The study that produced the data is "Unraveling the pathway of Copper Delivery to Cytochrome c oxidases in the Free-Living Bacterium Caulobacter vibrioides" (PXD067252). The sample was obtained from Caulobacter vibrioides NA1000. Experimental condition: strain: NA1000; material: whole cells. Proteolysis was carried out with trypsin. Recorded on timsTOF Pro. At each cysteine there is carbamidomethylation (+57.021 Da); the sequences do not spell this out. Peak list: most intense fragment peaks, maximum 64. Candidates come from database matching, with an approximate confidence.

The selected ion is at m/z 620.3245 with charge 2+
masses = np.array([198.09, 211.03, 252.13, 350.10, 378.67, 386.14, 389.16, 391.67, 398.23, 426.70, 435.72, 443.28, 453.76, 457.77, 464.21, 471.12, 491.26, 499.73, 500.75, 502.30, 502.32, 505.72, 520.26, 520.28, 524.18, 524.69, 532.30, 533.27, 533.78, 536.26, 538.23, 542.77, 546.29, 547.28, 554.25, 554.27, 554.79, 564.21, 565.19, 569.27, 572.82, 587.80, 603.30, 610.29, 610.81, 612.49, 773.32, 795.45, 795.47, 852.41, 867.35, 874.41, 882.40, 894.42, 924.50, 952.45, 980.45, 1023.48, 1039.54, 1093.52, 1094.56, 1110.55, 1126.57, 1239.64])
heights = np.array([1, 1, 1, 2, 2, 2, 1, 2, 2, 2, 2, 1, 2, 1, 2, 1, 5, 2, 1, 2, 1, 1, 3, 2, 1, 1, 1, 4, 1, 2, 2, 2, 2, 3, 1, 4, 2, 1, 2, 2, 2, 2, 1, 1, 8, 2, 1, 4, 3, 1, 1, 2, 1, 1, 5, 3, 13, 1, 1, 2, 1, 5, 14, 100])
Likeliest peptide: LSDEHRNQLK (prob. 99%)
PTMs: none; Error: -1.9 ppm; Explained intensity: 62%; Backbone bonds with an ion: 8 of 9; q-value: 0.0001; Protein's organism: Caulobacter vibrioides; Measured neutral mass: 1238.634 Da; Residues whose order the peaks leave open: H5-R6
Peak assignments: 502.30 y4, 795.45 y6 +HR, 398.23 y6^2, 924.50 y7 +E, 1039.54 y8 +D, 520.26 y8^2, 1126.57 y9 +S, 852.41 b7, 426.70 b7^2, 980.45 b8 +Q, 1093.52 b9 +L, 547.28 b9^2, 453.76 y7-H2O^2, 554.79 y9-H2O^2, 1239.64 p, 538.23 internal DEHR